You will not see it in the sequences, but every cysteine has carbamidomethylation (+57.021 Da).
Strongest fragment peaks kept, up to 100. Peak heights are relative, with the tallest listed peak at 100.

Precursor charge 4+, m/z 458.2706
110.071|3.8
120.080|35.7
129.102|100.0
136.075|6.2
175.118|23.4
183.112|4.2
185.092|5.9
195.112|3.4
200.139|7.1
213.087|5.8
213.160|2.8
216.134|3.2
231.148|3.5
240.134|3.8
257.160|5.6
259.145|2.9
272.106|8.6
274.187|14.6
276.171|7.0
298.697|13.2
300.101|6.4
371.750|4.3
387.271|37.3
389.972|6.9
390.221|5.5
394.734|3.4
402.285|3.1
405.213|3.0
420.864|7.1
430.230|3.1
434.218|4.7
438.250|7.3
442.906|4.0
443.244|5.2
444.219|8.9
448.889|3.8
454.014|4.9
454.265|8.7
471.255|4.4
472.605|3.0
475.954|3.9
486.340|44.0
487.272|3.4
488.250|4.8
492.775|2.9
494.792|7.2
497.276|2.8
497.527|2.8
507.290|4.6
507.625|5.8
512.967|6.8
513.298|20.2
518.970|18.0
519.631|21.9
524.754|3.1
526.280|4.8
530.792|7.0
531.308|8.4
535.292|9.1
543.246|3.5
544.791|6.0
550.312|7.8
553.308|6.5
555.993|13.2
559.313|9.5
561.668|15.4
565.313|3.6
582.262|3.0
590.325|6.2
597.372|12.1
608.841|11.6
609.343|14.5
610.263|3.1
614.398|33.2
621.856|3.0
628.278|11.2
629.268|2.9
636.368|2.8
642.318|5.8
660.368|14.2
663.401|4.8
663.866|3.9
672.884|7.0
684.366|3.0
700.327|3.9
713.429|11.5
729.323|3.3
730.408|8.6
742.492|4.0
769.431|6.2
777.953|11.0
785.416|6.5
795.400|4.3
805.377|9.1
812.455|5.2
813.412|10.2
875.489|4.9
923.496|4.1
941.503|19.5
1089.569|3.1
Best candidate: FKETERPSIKQVIVR
Estimated confidence: 0.99
Mods: none | Molecular formula: C82H140N24O23 | Calculated mass: 1829.0523 Da | Error: +0.5 ppm | Bond coverage: 10 of 14 | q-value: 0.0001 | Protein: Anillin (ANLN, Q9NQW6) | Organism: Homo sapiens | Observed mass: 1829.053 Da
Interpreted peaks: {"175.118": "y1", "274.187": "y2", "387.271": "y3", "486.340": "y4", "614.398": "y5", "742.492": "y6", "371.750": "y6²⁺", "713.429": "y12²⁺", "475.954": "y12³⁺", "777.953": "y13²⁺", "518.970": "y13³⁺", "561.668": "y14³⁺", "276.171": "b2", "405.213": "b3", "488.250": "b8²⁺", "544.791": "b9²⁺", "608.841": "b10²⁺", "519.631": "b13³⁺", "257.160": "y2-NH3", "597.372": "y5-NH3", "769.431": "y13-NH3²⁺", "259.145": "b2-NH3", "663.866": "b11-H2O²⁺", "454.014": "prec-NH3⁴⁺", "120.080": "Imm-F", "454.265": "prec-NH3⁴⁺+i", "609.343": "b10²⁺+i"}

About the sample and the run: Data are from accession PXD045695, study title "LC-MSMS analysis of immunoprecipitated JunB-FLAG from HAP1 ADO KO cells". This one is from Homo sapiens. Flag-Trap immunoprecipitation of JUNB-FLAG, on-bead reduction (DTT), alkylation (chloroacetamide), overnight Arg-C digestion, C18 desalting; nanoLC (Ultimate 3000, EASY-spray) coupled to Orbitrap Eclipse, label-free DDA. Recorded for this sample: strain: HAP1; material: cells; genotype: ADO knockout, transfected with JUNB-FLAG plasmid; health: chronic myelogenous leukemia derived cell line; treatment: non-targeting control siRNA; dose: 25 nM siRNA; medium: IMDM; extract: JUNB-FLAG immunoprecipitation (Flag-Trap), Arg-C digest. Instrument: Orbitrap Eclipse, HCD.